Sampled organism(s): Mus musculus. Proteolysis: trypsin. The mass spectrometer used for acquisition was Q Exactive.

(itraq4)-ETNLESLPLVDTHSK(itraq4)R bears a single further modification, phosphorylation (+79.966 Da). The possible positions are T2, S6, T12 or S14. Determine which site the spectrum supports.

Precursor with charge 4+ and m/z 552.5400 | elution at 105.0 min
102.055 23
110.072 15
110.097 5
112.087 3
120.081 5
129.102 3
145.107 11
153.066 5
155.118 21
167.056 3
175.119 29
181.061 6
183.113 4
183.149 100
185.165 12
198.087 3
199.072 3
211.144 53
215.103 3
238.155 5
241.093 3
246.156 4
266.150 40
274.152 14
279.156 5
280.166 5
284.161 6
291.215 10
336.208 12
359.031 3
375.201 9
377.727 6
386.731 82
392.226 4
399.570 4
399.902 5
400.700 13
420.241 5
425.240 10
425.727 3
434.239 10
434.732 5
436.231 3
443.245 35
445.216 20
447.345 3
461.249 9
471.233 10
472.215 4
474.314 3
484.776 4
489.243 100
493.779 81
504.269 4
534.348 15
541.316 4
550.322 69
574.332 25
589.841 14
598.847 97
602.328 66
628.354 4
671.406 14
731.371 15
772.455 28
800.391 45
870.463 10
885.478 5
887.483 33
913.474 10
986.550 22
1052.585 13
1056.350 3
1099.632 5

The location is S6: (itraq4)-ETNLES(ph)LPLVDTHSK(itraq4)R. S6, not T2, is consistent with b3 at 489.243, b4 at 602.328 and b5 at 731.371. For y5^2 at 386.731, y7^2 at 493.779 and y9^2 at 598.847, S6 gives a match and placement on T12 gives none. The site that agrees with y5^2 at 386.731, y7^2 at 493.779 and y9^2 at 598.847 is S6 and not S14.

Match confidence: 99%
Assigned peaks: 102.06 immonium E, 110.07 immonium H, 112.09 immonium R-NH3, 175.12 y1, 183.15 int LP-CO, 211.14 int LP, 215.10 int VD, 246.16 a1, 274.15 b1, 336.21 y4^2, 375.20 b2, 377.73 y5-H2O^2, 386.73 y5^2, 399.57 y9^3, 399.90 y9^3 13C, 425.24 int PLVD, 461.25 a3, 471.23 b3-H2O, 472.22 b3-NH3, 484.78 y7-H2O^2, 489.24 b3, 493.78 y7^2, 534.35 y3, 541.32 y8-H2O^2, 550.32 y8^2, 574.33 a4, 589.84 y9-H2O^2, 598.85 y9^2, 602.33 b4, 671.41 y4, 731.37 b5, 772.46 y5, 800.39 b6-H3PO4, 870.46 y6-NH3, 887.48 y6, 913.47 b7-H3PO4, 986.55 y7, 1099.63 y8